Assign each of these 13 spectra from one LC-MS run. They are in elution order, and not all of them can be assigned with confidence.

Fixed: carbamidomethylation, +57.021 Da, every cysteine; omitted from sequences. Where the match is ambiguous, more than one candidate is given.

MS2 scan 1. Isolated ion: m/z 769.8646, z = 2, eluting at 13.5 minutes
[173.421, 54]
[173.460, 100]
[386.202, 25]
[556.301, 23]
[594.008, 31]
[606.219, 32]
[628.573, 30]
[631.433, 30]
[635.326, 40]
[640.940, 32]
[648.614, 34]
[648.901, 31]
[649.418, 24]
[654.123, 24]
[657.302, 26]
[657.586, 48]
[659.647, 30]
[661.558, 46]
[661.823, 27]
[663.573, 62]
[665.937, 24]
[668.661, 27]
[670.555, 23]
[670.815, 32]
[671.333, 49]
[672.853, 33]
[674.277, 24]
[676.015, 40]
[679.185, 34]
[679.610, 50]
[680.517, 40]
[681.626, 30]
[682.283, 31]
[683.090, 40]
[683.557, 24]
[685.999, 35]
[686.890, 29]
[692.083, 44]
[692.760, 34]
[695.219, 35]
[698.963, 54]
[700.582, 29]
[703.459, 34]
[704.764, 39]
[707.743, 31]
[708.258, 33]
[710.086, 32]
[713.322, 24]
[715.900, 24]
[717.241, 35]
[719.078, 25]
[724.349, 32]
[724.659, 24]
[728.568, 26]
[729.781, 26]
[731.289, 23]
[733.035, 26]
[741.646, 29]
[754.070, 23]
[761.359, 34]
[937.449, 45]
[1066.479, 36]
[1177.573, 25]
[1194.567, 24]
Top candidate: ESKQETTTTEEQK
How sure: 0.70
Competing matches: other [0.30]
Matched peaks:
m/z 937.449: y8
m/z 1066.479: y9
m/z 1194.567: y10
m/z 661.823: y11^2
m/z 386.202: y3-18
m/z 761.359: precursor-17^2

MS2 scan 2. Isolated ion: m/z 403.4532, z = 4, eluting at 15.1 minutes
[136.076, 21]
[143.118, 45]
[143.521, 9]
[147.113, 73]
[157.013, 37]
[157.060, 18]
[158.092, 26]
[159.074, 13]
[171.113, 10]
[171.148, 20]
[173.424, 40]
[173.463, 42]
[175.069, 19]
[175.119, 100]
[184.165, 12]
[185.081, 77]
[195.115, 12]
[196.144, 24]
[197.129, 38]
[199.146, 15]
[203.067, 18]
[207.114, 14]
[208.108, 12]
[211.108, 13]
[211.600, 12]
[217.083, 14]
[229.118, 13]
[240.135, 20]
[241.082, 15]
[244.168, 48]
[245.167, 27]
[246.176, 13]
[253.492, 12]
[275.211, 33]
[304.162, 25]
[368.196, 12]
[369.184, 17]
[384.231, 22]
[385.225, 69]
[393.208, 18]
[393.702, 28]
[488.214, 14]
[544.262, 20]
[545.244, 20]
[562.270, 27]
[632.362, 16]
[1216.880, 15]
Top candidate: no reliable match

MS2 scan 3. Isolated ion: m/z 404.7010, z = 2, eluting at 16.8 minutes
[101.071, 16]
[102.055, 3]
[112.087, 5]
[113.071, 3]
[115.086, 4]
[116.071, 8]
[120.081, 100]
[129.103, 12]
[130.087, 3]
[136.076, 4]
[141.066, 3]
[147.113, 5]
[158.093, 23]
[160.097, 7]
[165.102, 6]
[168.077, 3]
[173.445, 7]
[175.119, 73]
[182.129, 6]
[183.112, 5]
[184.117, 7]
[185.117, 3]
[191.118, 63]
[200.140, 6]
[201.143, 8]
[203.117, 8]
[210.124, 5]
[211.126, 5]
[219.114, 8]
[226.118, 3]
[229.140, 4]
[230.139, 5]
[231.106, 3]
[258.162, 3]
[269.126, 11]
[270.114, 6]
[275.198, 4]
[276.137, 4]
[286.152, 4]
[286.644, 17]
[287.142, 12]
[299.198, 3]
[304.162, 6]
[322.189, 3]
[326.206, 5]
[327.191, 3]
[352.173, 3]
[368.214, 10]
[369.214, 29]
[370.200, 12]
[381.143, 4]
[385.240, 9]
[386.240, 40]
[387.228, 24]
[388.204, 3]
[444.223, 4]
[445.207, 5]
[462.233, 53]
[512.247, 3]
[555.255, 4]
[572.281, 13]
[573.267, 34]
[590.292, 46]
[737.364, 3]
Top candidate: AFQGTER
How sure: 0.90
Matched peaks:
m/z 175.119: y1
m/z 304.162: y2
m/z 462.233: y4
m/z 590.292: y5
m/z 737.364: y6
m/z 219.114: b2
m/z 158.093: y1-17
m/z 286.152: y2-18
m/z 444.223: y4-18
m/z 445.207: y4-17
m/z 572.281: y5-18
m/z 573.267: y5-17
m/z 286.644: y5-18^2
m/z 191.118: a2
m/z 276.137: int FQ
m/z 101.071: Q immonium
m/z 102.055: E immonium
m/z 112.087: R-17 immonium
m/z 120.081: F immonium

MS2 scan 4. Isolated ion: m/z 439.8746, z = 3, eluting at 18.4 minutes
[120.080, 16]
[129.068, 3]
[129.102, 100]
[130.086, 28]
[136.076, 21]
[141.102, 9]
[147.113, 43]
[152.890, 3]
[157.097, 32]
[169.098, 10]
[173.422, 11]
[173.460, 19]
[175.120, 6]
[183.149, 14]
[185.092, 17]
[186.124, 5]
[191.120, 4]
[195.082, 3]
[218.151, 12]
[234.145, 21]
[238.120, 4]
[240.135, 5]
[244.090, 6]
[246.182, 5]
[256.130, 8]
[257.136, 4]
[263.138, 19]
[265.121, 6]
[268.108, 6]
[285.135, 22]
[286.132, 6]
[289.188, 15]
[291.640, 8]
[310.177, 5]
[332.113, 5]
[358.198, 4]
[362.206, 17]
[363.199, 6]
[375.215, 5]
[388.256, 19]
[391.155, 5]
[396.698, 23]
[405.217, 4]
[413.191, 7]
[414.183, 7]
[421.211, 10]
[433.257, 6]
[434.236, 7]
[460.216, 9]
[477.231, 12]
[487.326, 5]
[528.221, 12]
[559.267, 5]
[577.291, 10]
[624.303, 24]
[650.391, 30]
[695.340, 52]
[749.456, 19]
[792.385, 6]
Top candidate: none found

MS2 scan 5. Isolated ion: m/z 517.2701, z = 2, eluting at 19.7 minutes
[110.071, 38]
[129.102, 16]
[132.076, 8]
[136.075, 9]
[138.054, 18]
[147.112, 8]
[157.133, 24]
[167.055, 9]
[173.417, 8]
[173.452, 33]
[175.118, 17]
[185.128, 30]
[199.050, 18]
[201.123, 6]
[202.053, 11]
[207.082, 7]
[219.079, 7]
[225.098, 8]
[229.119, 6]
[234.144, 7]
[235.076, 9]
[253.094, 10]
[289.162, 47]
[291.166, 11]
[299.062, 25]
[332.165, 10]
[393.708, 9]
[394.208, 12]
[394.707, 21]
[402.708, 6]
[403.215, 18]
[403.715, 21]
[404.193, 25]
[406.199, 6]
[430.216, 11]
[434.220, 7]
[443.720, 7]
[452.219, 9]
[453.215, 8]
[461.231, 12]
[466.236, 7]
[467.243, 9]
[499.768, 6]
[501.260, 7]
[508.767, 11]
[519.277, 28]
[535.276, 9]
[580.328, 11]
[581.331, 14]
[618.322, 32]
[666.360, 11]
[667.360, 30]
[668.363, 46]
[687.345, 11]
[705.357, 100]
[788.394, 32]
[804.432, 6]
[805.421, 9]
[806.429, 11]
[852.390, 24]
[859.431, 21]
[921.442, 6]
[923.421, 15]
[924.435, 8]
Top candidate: unidentified

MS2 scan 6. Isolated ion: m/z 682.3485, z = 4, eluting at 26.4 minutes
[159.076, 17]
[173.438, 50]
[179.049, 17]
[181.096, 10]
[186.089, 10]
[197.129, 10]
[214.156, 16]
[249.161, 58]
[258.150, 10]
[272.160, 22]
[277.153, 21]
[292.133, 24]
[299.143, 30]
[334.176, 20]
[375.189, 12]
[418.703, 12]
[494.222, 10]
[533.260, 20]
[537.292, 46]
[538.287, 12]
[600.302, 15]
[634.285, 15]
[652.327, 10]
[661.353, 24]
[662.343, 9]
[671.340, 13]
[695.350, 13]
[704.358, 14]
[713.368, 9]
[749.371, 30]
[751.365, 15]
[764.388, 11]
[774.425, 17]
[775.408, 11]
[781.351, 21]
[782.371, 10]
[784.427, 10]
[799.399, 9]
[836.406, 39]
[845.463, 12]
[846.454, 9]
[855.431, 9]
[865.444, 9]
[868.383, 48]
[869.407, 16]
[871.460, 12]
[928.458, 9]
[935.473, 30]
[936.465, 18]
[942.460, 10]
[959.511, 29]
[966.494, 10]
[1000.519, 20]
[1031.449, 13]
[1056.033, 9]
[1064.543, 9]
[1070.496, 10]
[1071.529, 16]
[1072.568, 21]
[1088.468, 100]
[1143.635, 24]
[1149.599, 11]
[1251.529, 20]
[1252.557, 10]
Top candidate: TGIYYQNEEDKQIALNAIKEEQK with an M+1 precursor
How sure: 0.90
Matched peaks:
m/z 533.260: y4
m/z 661.353: y5
m/z 774.425: y6
m/z 845.463: y7
m/z 959.511: y8
m/z 1143.635: y10
m/z 1000.519: y17^2
m/z 1064.543: y18^2
m/z 764.388: y19^3
m/z 159.076: b2
m/z 272.160: b3
m/z 258.150: y2-17
m/z 1056.033: y18-17^2

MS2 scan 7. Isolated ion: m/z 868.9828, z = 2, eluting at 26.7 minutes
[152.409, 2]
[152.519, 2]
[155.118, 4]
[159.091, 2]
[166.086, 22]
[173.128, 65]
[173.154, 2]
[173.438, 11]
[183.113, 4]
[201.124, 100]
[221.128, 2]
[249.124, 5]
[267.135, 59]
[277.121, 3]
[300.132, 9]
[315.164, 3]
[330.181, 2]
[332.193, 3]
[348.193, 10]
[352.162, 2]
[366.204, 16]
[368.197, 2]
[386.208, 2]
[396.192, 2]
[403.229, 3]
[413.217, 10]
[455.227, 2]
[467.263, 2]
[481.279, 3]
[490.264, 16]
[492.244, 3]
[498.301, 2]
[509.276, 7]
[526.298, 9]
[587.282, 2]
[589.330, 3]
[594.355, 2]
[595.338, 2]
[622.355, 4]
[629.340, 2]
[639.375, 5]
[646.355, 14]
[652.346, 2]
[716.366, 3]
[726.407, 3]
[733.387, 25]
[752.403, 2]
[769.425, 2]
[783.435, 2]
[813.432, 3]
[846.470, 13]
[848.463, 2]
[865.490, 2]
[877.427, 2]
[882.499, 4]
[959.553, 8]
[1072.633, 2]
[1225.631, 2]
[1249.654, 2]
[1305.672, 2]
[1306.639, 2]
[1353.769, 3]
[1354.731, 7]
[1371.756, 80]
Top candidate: not identified

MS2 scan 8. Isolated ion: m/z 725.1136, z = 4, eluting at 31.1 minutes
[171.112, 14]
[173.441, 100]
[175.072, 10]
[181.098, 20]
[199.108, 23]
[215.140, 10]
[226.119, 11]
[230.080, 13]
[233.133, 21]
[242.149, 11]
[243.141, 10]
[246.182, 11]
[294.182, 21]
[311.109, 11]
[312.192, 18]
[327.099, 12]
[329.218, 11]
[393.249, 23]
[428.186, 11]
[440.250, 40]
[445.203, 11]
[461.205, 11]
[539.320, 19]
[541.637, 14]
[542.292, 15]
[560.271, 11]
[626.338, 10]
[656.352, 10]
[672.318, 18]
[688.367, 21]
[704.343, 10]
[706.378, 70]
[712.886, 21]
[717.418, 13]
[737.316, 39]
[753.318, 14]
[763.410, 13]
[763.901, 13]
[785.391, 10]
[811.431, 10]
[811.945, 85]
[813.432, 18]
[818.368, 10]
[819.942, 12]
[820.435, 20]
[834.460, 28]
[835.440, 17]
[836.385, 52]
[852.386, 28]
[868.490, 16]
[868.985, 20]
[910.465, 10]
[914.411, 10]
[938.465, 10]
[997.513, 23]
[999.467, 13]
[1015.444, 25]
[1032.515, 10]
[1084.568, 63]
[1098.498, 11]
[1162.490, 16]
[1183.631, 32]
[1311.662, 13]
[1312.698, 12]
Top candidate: no confident match

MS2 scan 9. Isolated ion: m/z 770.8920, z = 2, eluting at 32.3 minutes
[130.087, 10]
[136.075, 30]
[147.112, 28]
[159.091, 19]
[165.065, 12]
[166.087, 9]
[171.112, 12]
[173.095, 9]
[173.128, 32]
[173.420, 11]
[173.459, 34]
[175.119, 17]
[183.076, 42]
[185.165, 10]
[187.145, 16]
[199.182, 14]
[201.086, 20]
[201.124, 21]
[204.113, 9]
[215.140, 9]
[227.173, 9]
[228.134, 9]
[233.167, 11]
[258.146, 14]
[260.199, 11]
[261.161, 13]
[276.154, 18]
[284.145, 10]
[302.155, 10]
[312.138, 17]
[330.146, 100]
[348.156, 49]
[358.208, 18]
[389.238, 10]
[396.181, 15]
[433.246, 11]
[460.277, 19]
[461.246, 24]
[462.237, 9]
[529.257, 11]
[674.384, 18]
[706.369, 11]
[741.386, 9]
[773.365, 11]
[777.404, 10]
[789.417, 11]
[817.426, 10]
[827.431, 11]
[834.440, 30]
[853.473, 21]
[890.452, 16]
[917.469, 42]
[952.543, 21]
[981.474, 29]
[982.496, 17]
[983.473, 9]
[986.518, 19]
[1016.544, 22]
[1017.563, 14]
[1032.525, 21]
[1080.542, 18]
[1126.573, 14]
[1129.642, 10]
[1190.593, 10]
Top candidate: not identified

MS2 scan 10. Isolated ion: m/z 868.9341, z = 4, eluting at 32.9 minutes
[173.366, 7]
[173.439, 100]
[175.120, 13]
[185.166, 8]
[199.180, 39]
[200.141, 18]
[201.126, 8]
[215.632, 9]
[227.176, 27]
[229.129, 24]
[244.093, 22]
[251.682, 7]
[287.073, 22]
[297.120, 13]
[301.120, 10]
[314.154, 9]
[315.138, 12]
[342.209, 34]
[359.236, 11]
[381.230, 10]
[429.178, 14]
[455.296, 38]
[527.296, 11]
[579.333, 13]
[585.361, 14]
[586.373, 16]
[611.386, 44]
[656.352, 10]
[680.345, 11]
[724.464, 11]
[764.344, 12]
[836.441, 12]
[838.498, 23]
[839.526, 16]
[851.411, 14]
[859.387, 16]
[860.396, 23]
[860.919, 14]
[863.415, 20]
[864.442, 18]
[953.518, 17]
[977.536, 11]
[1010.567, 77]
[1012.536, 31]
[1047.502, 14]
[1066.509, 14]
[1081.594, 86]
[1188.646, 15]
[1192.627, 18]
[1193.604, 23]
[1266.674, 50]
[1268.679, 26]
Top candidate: no reliable match

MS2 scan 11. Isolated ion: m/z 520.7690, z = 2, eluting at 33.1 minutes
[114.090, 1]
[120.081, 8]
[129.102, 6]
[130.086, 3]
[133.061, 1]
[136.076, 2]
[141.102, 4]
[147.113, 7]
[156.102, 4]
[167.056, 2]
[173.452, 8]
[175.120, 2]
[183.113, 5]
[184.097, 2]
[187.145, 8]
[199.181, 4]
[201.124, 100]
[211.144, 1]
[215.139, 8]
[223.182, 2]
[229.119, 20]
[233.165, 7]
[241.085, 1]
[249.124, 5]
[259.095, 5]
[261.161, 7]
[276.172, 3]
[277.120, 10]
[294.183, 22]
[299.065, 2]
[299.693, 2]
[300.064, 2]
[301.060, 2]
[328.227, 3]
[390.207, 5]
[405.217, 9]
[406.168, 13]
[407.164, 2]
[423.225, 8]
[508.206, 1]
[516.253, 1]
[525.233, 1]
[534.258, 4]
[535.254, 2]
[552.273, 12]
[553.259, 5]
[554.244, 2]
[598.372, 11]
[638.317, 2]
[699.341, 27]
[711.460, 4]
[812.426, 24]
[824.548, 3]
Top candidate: DIIFEEFK
How sure: 0.98
Matched peaks:
m/z 147.113: y1
m/z 294.183: y2
m/z 423.225: y3
m/z 552.273: y4
m/z 699.341: y5
m/z 812.426: y6
m/z 229.119: b2
m/z 129.102: y1-18
m/z 130.086: y1-17
m/z 276.172: y2-18
m/z 405.217: y3-18
m/z 534.258: y4-18
m/z 201.124: a2
m/z 233.165: int IF-28
m/z 241.085: int EE-18
m/z 249.124: int FE-28
m/z 259.095: int EE
m/z 261.161: int IF
m/z 277.120: int FE
m/z 390.207: int IFE
m/z 120.081: F immonium

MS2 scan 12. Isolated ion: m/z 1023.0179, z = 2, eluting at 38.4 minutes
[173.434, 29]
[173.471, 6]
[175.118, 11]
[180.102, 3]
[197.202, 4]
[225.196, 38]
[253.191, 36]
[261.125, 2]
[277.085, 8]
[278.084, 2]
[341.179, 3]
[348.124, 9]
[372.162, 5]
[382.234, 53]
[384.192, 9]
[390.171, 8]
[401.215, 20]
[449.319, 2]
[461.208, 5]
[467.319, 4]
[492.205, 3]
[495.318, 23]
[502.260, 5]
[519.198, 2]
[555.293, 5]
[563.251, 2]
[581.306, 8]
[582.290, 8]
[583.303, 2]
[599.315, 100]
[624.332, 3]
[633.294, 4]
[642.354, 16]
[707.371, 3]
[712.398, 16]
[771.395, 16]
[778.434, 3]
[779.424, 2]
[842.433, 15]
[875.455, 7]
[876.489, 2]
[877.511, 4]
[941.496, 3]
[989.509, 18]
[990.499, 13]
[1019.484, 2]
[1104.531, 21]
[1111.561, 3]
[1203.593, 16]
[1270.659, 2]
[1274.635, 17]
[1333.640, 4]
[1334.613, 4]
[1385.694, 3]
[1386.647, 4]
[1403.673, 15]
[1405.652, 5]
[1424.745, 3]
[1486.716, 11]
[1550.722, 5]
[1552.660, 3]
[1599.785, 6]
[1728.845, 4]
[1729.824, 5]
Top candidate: unassigned

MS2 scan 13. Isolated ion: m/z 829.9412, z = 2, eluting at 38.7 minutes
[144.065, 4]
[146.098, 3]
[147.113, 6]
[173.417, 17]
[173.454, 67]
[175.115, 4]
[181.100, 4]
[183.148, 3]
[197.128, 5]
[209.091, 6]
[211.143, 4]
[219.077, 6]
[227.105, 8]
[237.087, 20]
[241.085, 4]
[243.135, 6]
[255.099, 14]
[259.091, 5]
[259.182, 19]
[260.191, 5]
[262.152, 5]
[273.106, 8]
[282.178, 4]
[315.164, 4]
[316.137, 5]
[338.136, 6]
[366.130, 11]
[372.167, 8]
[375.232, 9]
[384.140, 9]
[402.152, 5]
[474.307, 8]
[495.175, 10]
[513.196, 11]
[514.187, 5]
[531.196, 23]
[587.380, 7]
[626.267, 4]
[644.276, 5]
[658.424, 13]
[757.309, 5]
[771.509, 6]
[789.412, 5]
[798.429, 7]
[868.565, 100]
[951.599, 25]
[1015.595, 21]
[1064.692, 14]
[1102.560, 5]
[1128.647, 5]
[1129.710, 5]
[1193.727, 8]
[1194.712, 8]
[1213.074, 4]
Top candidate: unassigned

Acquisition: Organism: Fusobacterium nucleatum subsp. nucleatum ATCC 23726. Sample details: strain: ATCC 23726. The digestion used trypsin. Tandem mass spectra were obtained on Orbitrap Fusion by means of HCD fragmentation.